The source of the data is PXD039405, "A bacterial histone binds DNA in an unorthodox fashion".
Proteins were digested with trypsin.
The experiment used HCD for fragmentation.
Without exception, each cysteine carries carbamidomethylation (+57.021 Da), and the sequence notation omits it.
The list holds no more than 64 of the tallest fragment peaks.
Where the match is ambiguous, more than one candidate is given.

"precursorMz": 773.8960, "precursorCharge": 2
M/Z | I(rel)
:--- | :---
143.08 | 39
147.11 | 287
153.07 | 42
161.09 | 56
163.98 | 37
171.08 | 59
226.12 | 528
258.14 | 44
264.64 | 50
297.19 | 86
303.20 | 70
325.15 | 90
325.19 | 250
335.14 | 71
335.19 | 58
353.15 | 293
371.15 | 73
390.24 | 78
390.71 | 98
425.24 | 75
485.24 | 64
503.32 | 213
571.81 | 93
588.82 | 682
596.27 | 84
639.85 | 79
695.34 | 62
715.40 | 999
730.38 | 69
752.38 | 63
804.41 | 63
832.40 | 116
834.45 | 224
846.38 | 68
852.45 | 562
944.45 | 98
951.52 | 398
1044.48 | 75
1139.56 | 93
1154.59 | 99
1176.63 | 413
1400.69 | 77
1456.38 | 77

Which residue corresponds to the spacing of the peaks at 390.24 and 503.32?
Between the peaks lies a gap of 113.08, matching leucine or isoleucine (L/I), for which the residue mass is 113.08.

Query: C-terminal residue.
That is lysine (K).

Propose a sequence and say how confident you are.
[-17.0265]-QASTPQVHPDLSGVK
Reliability: confident

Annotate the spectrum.
147.11  y1
226.12  internal PQ
258.14  internal LSG
303.20  y3
325.19  internal PQV
353.15  b4-H2O
371.15  b4
390.24  y4
503.32  y5
588.82  y11++
596.27  b6
695.34  b7
715.40  y7
832.40  b8
834.45  y8-H2O
852.45  y8
951.52  y9
1044.48  b10
1139.56  b11-H2O
1176.63  y11
1400.69  b14

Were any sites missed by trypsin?
No missed cleavages.

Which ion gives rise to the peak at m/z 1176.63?
That peak, m/z 1176.63, is y11: the last 11 residues (PQVHPDLSGVK), charge 1+.